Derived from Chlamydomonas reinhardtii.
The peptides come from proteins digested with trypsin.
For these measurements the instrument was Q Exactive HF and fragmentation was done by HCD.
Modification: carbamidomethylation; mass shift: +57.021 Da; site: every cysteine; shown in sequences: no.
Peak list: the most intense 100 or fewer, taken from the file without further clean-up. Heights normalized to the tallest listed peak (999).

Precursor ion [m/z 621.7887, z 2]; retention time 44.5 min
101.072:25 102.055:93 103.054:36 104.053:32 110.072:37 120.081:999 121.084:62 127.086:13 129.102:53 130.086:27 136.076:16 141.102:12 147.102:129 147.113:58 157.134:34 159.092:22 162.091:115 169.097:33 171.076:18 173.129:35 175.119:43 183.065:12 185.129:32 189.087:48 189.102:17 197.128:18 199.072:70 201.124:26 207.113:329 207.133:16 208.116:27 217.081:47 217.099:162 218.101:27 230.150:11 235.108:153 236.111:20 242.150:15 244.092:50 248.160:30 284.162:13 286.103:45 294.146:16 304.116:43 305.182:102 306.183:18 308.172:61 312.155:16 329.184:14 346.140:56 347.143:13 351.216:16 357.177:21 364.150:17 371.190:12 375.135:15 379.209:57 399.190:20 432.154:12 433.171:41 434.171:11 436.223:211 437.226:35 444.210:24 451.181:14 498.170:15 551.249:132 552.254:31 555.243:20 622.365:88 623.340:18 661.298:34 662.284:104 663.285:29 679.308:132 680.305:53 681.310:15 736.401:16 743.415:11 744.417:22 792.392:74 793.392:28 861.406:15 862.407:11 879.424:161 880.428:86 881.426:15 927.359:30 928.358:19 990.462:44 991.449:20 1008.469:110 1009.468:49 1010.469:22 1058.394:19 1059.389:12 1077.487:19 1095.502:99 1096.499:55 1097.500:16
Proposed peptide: FSESIQDMGTK 99%
Modifications: none | Molecular formula: C52H83N13O20S | Calculated monoisotopic mass: 1241.5598 Da | Mass error: +2.4 ppm | Cleavages seen: 10 of 10 | Observed mass: 1241.563 Da
Explained peaks: 101.07 is Imm-Q | 102.06 is Imm-E | 104.05 is Imm-M | 120.08 is Imm-F | 121.08 is Imm-F+i | 129.10 is y1-H2O | 130.09 is y1-NH3 | 147.11 is y1 | 173.13 is SI-CO internal | 189.09 is SE-CO internal | 199.07 is SE-H2O internal | 201.12 is SI internal | 207.11 is a2 | 208.12 is a2+i | 217.08 is SE internal | 217.10 is b2-H2O | 218.10 is b2-H2O+i | 230.15 is y2-H2O | 235.11 is b2 | 236.11 is b2+i | 242.15 is IQ internal | 244.09 is QD internal | 248.16 is y2 | 286.10 is SES-H2O internal | 304.12 is SES internal | 305.18 is y3 | 306.18 is y3+i | 329.18 is SIQ internal | 346.14 is b3-H2O | 347.14 is b3-H2O+i | 357.18 is IQD internal | 364.15 is b3 | 375.14 is QDM internal | 432.15 is QDMG internal | 433.17 is b4-H2O | 434.17 is b4-H2O+i | 436.22 is y4 | 437.23 is y4+i | 444.21 is SIQD internal | 451.18 is b4 | 551.25 is y5 | 552.25 is y5+i | 661.30 is y6-H2O | 662.28 is y6-NH3 | 663.29 is y6-NH3+i | 679.31 is y6 | 792.39 is y7 | 793.39 is y7+i | 861.41 is y8-H2O | 862.41 is y8-H2O+i | 879.42 is y8 | 880.43 is y8+i | 881.43 is y8+2i | 990.46 is y9-H2O | 991.45 is y9-NH3 | 1008.47 is y9 | 1009.47 is y9+i | 1010.47 is y9+2i | 1077.49 is y10-H2O | 1095.50 is y10 | 1096.50 is y10+i | 1097.50 is y10+2i